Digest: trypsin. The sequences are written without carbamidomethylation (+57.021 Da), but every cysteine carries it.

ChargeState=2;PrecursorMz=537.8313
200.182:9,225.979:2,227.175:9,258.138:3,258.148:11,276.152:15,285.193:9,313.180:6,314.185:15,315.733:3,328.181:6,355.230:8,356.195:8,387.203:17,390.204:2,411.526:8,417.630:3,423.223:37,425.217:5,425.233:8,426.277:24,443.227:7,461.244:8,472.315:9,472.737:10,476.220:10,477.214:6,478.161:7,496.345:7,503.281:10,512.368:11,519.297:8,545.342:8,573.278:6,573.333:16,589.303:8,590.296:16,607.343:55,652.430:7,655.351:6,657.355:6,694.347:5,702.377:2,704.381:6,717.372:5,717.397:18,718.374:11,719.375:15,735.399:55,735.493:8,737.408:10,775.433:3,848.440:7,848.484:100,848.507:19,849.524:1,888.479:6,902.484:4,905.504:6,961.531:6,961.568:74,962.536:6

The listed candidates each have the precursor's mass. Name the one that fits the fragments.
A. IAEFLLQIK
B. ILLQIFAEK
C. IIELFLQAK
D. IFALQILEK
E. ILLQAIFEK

E
Per candidate, the matched b and y ions number 2 for A, 6 for B, 3 for C, 3 for D and 8 for E.

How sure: high, 99%
Marked peaks: b2 227.18 | y2-H2O 258.15 | y2 276.15 | LLQ internal 355.23 | IFE internal 390.20 | y3 423.22 | y5 607.34 | b6 652.43 | y6-H2O 717.40 | y6-NH3 718.37 | y6 735.40 | y7 848.48 | y8 961.57